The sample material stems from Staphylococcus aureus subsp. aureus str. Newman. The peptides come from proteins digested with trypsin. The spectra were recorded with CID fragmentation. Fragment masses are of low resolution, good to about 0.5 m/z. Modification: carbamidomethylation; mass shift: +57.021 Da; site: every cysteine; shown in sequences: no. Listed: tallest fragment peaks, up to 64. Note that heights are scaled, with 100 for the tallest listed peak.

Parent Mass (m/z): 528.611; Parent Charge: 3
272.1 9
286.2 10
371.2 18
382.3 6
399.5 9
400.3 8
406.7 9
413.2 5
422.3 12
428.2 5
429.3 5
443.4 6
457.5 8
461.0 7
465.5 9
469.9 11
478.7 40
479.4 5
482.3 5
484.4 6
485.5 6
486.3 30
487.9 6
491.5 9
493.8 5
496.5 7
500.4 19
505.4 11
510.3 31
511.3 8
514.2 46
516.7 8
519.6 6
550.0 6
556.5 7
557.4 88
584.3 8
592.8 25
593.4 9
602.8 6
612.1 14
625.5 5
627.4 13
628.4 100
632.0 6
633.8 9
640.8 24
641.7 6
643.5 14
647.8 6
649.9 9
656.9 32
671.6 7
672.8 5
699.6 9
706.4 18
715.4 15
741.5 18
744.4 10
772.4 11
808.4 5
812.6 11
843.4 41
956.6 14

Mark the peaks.
mz,ion
272.1,b3
286.2,y2
406.7,y8++
413.2,b9-H2O++
422.3,b9++
429.3,a5
469.9,b10-H2O++
478.7,b10++
486.3,y4
505.4,b11-H2O++
514.2,b11++
550.0,b12++
557.4,y5
592.8,y12++
628.4,y6
643.5,b7
649.9,b14++
656.9,y13++
706.4,y14++ or b15-H2O++
715.4,b15++
741.5,y7
772.4,b8
812.6,y8
843.4,b9
956.6,b10

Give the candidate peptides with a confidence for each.
1. GDVQGSVEALAASLMK(+8) [confident]

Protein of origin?
Translation initiation factor IF-2 (infB, A6QGG8), residues 513 to 528.

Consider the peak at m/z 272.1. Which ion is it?
For m/z 272.1, the assignment is b3: the first 3 residues (GDV), charge 1+.